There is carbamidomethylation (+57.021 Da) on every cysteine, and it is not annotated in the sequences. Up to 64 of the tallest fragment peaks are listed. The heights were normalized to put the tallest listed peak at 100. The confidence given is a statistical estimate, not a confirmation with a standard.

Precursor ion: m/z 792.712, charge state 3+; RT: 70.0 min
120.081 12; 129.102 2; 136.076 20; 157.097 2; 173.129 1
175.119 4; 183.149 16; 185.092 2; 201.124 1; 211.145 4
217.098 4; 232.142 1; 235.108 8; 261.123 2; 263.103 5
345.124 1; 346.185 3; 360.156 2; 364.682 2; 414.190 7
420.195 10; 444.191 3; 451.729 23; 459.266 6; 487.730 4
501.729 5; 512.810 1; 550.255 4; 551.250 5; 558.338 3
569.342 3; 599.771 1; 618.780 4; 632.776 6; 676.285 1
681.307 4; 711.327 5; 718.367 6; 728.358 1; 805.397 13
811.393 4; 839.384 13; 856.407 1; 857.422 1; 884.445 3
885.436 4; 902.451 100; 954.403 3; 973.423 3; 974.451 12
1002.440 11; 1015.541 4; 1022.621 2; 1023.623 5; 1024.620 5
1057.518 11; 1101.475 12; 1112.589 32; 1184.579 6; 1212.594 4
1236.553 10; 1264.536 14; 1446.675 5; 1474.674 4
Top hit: FDPCRPAEQYPIPSCVLNGR - almost certain, 99%
Formula: C103H158N30O31S2; Theoretical neutral mass: 2375.1151 Da; Bond coverage: 15 of 19; Observed mass: 2375.114 Da; Residues whose order the peaks leave open: F1-D2, C4-R5, P6-E8
Assignments: {"imm F": 120.081, "imm Y": 136.076, "internal PS-CO": 157.097, "y1": 175.119, "internal PI-CO": 183.149, "internal PS": 185.092, "internal PI": 211.145, "y2": 232.142, "a2": 235.108, "internal YP": 261.123, "b2": 263.103, "internal PSC": 345.124, "y3": 346.185, "b3": 360.156, "internal PCR": 414.190, "internal PSCV": 444.191, "y8^2": 451.729, "y4": 459.266, "b9^2": 551.250, "y5": 558.338, "b10^2": 632.776, "b5": 676.285, "b11^2": 681.307, "internal PCRPAE": 711.327, "y6": 718.367, "y7": 805.397, "y8-H2O": 884.445, "y8-NH3": 885.436, "y8": 902.451, "b8": 973.423, "y9": 1015.541, "y18^2": 1057.518, "b9": 1101.475, "y10": 1112.589, "a10": 1236.553, "b10": 1264.536, "a12": 1446.675, "b12": 1474.674}

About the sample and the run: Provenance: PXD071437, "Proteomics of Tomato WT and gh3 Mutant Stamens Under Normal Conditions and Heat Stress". The sample comes from Solanum lycopersicum. Sample details: strain: Micro-Tom; material: stamens from 10 mm floral buds. Cleavage enzyme: trypsin. Spectrometer: Q Exactive.